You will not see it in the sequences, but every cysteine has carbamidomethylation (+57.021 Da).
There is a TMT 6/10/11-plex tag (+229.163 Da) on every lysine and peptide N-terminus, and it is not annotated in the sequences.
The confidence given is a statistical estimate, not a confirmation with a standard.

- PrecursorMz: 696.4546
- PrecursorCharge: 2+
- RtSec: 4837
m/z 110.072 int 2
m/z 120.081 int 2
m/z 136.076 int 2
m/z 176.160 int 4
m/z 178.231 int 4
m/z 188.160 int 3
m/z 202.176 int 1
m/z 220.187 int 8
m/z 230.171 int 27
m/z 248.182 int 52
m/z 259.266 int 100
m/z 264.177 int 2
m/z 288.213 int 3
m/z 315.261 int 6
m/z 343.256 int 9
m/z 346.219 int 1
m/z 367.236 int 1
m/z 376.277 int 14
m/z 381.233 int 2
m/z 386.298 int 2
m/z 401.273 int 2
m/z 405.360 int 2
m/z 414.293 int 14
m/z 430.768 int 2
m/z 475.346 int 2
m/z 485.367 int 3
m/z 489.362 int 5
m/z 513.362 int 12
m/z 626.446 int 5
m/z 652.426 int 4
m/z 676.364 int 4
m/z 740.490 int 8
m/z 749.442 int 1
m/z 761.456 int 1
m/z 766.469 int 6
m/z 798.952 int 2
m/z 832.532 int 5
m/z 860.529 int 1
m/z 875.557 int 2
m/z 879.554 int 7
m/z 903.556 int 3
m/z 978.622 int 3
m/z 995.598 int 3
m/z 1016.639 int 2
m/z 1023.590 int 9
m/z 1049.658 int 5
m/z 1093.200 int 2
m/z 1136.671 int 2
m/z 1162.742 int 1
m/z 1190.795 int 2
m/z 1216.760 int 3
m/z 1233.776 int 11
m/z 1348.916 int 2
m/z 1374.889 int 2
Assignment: LAVLNYLK (99%)
Modifications: only the fixed ones
Elemental formula: C61[13C]8H116N12[15N]2O15
Calculated mass: 1390.8954 Da
Error: -0.5 ppm
Bond coverage: 7 of 7
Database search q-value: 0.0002
Measured neutral mass: 1390.895 Da
Residues the ladder does not order: none
Ion assignments: Imm-Y at 136.076; cleaved tag at 230.171; a1 at 315.261; b1 at 343.256; y1 at 376.277; a2 at 386.298; b2 at 414.293; a3 at 485.367; y2 at 489.362; b3 at 513.362; b4 at 626.446; y3 at 652.426; b5 at 740.490; y4-NH3 at 749.442; y4 at 766.469; a6 at 875.557; y5 at 879.554; b6 at 903.556; y6 at 978.622; b7 at 1016.639; y7 at 1049.658

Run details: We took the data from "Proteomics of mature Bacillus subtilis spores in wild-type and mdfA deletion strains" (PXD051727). Source species: Bacillus subtilis PY79. Recorded for this sample: strain: PY79; material: mature spores; extract: high pH reversed-phase peptide fraction; fraction: 8. The enzyme used for digestion was trypsin. Measurements were performed with Orbitrap Fusion as the instrument.